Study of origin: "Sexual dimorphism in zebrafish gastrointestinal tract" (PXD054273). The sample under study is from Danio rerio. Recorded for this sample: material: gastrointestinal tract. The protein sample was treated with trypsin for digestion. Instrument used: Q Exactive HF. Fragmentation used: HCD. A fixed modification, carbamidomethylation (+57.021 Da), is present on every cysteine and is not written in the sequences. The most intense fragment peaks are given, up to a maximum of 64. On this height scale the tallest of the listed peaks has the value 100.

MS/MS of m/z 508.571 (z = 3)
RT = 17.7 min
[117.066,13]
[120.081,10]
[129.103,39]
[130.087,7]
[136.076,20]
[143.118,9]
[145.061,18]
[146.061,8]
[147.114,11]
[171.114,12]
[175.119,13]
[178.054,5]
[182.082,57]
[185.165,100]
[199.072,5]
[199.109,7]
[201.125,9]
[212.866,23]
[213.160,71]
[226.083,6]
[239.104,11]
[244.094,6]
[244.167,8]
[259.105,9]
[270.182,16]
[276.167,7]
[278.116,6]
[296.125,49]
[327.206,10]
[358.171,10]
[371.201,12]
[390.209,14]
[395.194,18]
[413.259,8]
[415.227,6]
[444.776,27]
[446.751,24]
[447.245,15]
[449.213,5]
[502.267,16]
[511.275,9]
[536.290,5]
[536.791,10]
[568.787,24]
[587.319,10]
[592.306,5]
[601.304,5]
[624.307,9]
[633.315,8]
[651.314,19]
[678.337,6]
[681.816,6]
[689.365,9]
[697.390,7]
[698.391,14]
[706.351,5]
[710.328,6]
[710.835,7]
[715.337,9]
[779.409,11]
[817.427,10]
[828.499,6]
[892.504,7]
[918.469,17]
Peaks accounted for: y9²⁺ = 568.787, y7²⁺ = 446.751, y5 = 651.314, b2 = 145.061, y8-H2O²⁺ = 502.267, y6²⁺ = 390.209, y1 = 175.119, a2 = 117.066, y6 = 779.409, y9-CH4SO²⁺ = 536.791, y5-CH4SO = 587.319, y8²⁺ = 511.275, y10-H2O²⁺ = 624.307, b3 = 259.105, y10²⁺ = 633.315, y7 = 892.504, y2 = 276.167, y12-NH3²⁺+i = 710.835, y7-CH4SO = 828.499, y11-NH3²⁺ = 681.816, y12-NH3²⁺ = 710.328, y4 = 536.290
Rank 1: SGNEN(+0.98)ELKDM(+15.99)ITR [98%]
Intensity explained: 26%
Bond coverage: 10 of 12